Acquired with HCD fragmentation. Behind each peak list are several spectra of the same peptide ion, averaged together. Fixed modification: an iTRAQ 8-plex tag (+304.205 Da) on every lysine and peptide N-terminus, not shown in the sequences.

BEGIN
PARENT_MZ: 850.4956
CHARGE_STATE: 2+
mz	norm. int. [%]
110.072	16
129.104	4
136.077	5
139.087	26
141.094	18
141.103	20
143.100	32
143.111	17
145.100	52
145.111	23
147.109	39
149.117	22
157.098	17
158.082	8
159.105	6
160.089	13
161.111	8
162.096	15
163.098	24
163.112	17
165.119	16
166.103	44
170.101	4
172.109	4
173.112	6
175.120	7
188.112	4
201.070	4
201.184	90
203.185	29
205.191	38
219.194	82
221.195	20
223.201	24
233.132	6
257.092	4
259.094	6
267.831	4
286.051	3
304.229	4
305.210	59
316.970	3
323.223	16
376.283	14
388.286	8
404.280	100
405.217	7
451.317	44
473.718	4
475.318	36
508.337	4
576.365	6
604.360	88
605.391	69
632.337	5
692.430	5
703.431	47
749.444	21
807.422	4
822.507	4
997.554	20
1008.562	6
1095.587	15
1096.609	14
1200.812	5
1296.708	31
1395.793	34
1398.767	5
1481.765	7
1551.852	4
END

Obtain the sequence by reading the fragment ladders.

The uncharged mass of the precursor at m/z 850.4956 (2+) is 1698.977 Da.

Take water plus a proton (19.018) as the start and read the y series from the C-terminus:
y1 451.317: +432.299 = K(+304.21)
y2 508.337: +57.020 = G
y3 605.391: +97.054 = P
y4 692.430: +87.039 = S
y5 749.444: +57.014 = G
y7 997.554: +248.110 = a mass that would fit F + T
y ion 1296.708: +299.154 = a mass that would fit L/I + W
Last y ion to MH+: 403.28 = V with the terminal +304.21

b ladder, starting at 1.007 for a proton, read from the N-terminus:
b1 404.280: +403.273 = V with the terminal +304.21
b2 475.318: +71.038 = A
b3 604.360: +129.042 = E
b4 703.431: +99.071 = V
b ion 1008.562: +305.131 = residues not identified by this step
b ion 1095.587: +87.025 = S
From the last b ion up to MH+ less water: 586.39 = residues not identified by this step

Reading, N- to C-terminus: VAEV<248.110>GSPGK (unresolved stretches are given as masses).

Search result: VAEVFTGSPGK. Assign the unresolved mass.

- FT: calculated 248.116, observed 248.110
Total: 1698.977 Da calculated, 1698.977 Da from the precursor.

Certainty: 99%
Ions assigned: y1 (451.317); y2 (508.337); y3 (605.391); y4 (692.430); y5 (749.444); y7 (997.554); y10 (1296.708); b1 (404.280); b2 (475.318); b3 (604.360); b4 (703.431); b7 (1008.562); b8 (1095.587); a1 (376.283); a3 (576.365); internal-VFTG (405.217); cleaved tag (305.210); b8 M+1 (1096.609)